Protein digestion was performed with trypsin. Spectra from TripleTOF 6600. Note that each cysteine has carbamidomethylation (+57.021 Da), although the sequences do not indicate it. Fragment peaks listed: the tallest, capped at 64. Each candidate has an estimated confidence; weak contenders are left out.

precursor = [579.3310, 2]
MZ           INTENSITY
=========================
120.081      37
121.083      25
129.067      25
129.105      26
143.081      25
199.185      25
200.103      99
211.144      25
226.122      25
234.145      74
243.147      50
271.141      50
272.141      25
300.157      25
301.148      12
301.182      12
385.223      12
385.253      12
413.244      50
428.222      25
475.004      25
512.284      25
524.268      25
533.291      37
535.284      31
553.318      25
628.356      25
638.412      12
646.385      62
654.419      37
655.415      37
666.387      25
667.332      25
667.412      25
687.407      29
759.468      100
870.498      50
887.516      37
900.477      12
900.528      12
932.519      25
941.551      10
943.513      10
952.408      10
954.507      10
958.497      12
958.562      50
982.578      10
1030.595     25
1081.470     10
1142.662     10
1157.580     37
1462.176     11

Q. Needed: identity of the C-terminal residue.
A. Lysine, symbol K.

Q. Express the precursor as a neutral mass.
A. Evaluating 2 × (m/z − 1.00728) gives 1156.647 Da.

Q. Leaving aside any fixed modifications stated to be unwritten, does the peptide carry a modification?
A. No.

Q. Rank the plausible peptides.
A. GAAAQLLDAISK
Confidence in the match: 0.99

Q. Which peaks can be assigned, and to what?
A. 129.07 (b(2)), 143.08 (int AA), 200.10 (b(3)), 234.15 (y(2)), 243.15 (a(4)), 271.14 (b(4)), 300.16 (int LDA), 512.28 (b(6)), 533.29 (y(5)), 628.36 (y(6)-18), 646.39 (y(6)), 759.47 (y(7)), 870.50 (y(8)-17), 887.52 (y(8)), 958.56 (y(9))

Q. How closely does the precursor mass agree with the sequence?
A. Error in ppm: +2.0 (calculated m/z 579.3299).

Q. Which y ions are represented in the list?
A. y2, y5, y6, y7, y8 and y9.

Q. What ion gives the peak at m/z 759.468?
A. The ion y(7) accounts for m/z 759.468: the last 7 residues (LLDAISK), charge 1+.

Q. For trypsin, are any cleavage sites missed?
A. Missed sites: 0.